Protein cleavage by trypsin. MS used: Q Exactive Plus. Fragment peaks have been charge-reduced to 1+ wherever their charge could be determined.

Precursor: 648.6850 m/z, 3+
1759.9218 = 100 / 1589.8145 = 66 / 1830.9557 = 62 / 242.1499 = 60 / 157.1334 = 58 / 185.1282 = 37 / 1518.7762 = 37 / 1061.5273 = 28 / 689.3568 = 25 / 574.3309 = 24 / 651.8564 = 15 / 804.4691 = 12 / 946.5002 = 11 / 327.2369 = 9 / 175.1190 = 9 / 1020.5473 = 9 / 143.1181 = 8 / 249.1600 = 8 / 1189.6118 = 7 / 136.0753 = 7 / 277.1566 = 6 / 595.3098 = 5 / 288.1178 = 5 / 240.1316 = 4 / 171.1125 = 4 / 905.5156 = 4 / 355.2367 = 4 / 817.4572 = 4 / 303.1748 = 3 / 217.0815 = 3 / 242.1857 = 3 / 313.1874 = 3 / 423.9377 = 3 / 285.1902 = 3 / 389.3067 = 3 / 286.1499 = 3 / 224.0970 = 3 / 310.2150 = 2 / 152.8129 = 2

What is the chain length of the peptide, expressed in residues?
A total of 18 residues.

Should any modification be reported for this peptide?
No modifications to list.

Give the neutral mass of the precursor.
1943.033 Da, the result of (m/z minus 1.00728) times 3.

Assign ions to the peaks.
m/z 175.1190: y_1
m/z 303.1748: y_2
m/z 574.3309: y_5
m/z 689.3568: y_6
m/z 817.4572: y_7
m/z 946.5002: y_8
m/z 1061.5273: y_9
m/z 1189.6118: y_10
m/z 595.3098: y_10^2
m/z 651.8564: y_11^2
m/z 1518.7762: y_13
m/z 1589.8145: y_14
m/z 1759.9218: y_16
m/z 1830.9557: y_17
m/z 185.1282: b_2
m/z 242.1499: b_3
m/z 355.2367: b_4
m/z 286.1499: y_2-17
m/z 157.1334: a_2
m/z 327.2369: a_4
m/z 143.1181: internal GL-28
m/z 171.1125: internal GL
m/z 217.0815: internal SE
m/z 242.1857: internal LK
m/z 288.1178: internal ASE
m/z 313.1874: internal AGLA

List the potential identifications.
- IAGLASELKDEKDTAVQR | 0.99